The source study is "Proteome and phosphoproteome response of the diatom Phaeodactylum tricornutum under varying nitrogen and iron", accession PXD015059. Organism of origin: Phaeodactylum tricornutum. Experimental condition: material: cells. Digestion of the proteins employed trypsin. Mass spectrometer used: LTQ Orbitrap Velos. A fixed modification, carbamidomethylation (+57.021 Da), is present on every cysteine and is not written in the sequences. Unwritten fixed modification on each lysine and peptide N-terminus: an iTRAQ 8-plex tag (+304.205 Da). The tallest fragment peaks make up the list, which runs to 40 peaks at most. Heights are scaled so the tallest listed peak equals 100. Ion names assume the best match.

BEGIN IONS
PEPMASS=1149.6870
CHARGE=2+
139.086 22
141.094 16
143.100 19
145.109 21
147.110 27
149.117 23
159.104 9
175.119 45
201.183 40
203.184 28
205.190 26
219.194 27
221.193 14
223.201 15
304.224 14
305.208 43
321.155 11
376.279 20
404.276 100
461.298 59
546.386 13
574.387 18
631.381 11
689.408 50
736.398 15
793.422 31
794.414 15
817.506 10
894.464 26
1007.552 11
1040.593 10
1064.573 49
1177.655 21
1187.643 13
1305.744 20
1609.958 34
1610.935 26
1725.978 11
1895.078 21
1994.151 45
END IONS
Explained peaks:
175.119,y1
736.398,y6
793.422,y7
894.464,y8
1007.552,y9
1064.573,y10
1177.655,y11
1609.958,y12
1895.078,y15
404.276,b1
461.298,b2
574.387,b3
689.408,b4
321.155,y2-NH3
546.386,a3
Leading candidate: VGIDKLGITGPSTIYR
Match probability: 99%
Precursor error: +1.1 ppm
Matched intensity: 49%
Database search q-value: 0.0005
Precursor neutral mass: 2297.359 Da
Residues the ladder does not order: P11-Y15